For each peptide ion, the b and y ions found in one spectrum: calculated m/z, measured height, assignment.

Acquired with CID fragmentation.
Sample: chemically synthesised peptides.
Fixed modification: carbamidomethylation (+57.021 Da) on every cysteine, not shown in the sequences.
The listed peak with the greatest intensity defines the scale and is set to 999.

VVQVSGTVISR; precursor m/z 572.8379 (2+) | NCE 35
{175.119, 270} y1
{199.144, 140} b2
{262.151, 170} y2
{288.179, 50} y5++
{316.690, 10} y6++
{327.203, 529} b3
{360.206, 20} y7++
{375.235, 270} y3
{409.740, 20} y8++
{426.271, 370} b4
{474.303, 999} y4
{513.303, 390} b5
{523.304, 100} y10++
{632.373, 619} y6
{671.372, 100} b7
{719.405, 759} y7
{770.441, 90} b8
{818.473, 509} y8
{883.525, 170} b9
{946.532, 210} y9
{970.557, 80} b10

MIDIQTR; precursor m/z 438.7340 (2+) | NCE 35
{245.132, 270} b2
{276.167, 30} y2
{360.159, 90} b3
{373.214, 10} y6++
{404.225, 110} y3
{473.243, 40} b4
{517.309, 80} y4
{601.301, 20} b5
{632.336, 999} y5
{745.420, 110} y6

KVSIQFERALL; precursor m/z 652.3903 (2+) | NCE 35
{228.171, 50} b2
{245.186, 10} y2
{315.203, 30} b3
{416.732, 10} b7++
{428.287, 70} b4
{472.324, 180} y4
{494.782, 90} b8++
{495.293, 70} y8++
{530.301, 210} b9++
{538.809, 20} y9++
{556.345, 50} b5
{586.843, 899} b10++
{601.367, 150} y5
{703.414, 40} b6
{748.435, 420} y6
{832.456, 120} b7
{876.494, 519} y7
{988.557, 30} b8
{989.578, 200} y8
{1059.595, 90} b9
{1076.610, 999} y9
{1172.679, 10} b10
{1175.678, 390} y10

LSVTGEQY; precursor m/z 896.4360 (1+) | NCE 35
{300.192, 37} b3
{310.140, 148} y2
{401.239, 123} b4
{439.182, 210} y3
{458.261, 25} b5
{496.204, 111} y4
{587.304, 284} b6
{597.251, 740} y5
{696.320, 469} y6
{715.362, 999} b7
{783.352, 49} y7

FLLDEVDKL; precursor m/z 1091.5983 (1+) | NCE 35
{374.244, 70} b3
{375.224, 110} y3
{474.292, 150} y4
{489.271, 290} b4
{603.335, 360} y5
{618.313, 390} b5
{717.382, 639} b6
{718.362, 280} y6
{831.446, 370} y7
{832.409, 999} b7
{944.530, 30} y8
{960.504, 939} b8

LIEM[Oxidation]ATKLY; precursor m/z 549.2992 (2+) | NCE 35
{182.081, 360} y1
{227.175, 120} b2
{295.165, 350} y2
{356.218, 30} b3
{402.220, 190} b7++
{423.260, 150} y3
{436.215, 250} y7++
{458.762, 250} b8++
{492.757, 40} y8++
{503.253, 60} b4
{524.308, 120} y4
{574.291, 70} b5
{595.345, 80} y5
{675.338, 190} b6
{742.380, 110} y6
{803.433, 689} b7
{871.423, 350} y7
{916.517, 999} b8
{984.507, 20} y8

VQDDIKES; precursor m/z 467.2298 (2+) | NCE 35
{228.134, 350} b2
{235.092, 30} y2
{343.161, 70} b3
{350.187, 10} b6++
{363.187, 100} y3
{414.709, 130} b7++
{417.696, 220} y7++
{458.188, 999} b4
{476.271, 90} y4
{571.272, 80} b5
{591.298, 90} y5
{699.367, 50} b6
{706.325, 879} y6
{828.410, 60} b7
{834.384, 40} y7